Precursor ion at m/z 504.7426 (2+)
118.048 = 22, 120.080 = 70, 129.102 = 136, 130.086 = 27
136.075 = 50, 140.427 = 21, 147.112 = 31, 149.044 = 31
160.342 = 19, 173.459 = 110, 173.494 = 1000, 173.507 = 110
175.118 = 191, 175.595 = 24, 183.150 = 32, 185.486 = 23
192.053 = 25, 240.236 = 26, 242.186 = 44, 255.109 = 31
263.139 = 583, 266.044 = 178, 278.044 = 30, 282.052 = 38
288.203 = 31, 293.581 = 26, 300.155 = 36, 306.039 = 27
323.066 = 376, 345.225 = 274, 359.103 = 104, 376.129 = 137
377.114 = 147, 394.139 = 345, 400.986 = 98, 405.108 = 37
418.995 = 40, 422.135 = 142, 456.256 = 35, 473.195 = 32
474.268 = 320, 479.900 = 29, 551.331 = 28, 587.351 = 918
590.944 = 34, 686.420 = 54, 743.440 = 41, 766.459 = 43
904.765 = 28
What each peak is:
| m/z | ion |
|---|---|
| 175.118 | y1 |
| 266.044 | b2 |
| 288.203 | y2 |
| 300.155 | internal LEG |
| 306.039 | b3-NH3 |
| 323.066 | b3 |
| 345.225 | y3 |
| 394.139 | a4 |
| 405.108 | b4-NH3 |
| 422.135 | b4 |
| 456.256 | y4-H2O |
| 474.268 | y4 |
| 587.351 | y5 |
| 686.420 | y6 |
| 743.440 | y7 |
Peptide: C(triox)NGVLEGIR
Match probability: 85%
Alternatives: something unlisted (prob. 15%)
PTMs: trioxidation on C1 | Chemical formula: C39H69N13O16S | Precursor error: +0.1 ppm | Intensity explained: 48% | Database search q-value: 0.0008 | Precursor neutral mass: 1007.471 Da

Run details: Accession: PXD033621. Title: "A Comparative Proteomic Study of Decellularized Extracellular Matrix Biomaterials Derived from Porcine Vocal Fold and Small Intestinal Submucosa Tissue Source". The sample was taken from Sus scrofa. Sample details: material: small intestinal submucosa; treatment: decellularized (commercial). Cleaved with trypsin. Run on Orbitrap Fusion.